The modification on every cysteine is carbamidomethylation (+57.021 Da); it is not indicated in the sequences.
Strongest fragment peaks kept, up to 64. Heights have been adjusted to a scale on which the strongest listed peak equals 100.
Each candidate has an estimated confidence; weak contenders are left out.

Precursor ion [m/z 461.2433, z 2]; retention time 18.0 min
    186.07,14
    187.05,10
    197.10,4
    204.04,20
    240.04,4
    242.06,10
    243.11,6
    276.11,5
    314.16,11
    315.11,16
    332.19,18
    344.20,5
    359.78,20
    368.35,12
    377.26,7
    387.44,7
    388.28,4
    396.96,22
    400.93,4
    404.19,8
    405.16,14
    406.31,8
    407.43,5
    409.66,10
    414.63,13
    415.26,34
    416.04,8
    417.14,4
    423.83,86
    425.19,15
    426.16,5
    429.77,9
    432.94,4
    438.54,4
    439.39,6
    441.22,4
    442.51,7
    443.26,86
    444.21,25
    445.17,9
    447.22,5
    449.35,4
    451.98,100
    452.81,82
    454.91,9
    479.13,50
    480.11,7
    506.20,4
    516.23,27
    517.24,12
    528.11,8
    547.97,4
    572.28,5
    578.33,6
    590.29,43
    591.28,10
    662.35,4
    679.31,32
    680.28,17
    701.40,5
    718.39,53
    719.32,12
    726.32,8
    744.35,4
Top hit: KNTVFQQG [secure]
Modifications: none
Formula: C40H64N12O13
Error: +0.5 ppm
Explained intensity: 62%
Bonds covered: 6 of 7
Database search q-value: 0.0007
Specificity: one end was not made by the enzyme
Assignments:
  451.98 parent-H2O++
  443.26 b4
  423.83 b7++
  718.39 b6
  479.13 y4
  590.29 b5
  679.31 y6
  444.21 b4 isotope
  359.78 b6++
  204.04 y2
  332.19 y3
  680.28 y6 isotope
  315.11 y3-NH3
  425.19 b4-H2O
  186.07 y2-H2O
  719.32 b6 isotope
  314.16 y3-H2O
  591.28 b5 isotope
  480.11 y4 isotope
  243.11 b2
  578.33 y5
  701.40 b6-NH3
  344.20 b3
  572.28 b5-H2O
  662.35 y6-NH3

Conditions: Experimental condition: run type: standard; material: synthetic tryptic peptide pool. Setup: Orbitrap Fusion ETD, CID. Fragment tolerance: 0.5 m/z. Source: synthetic peptides.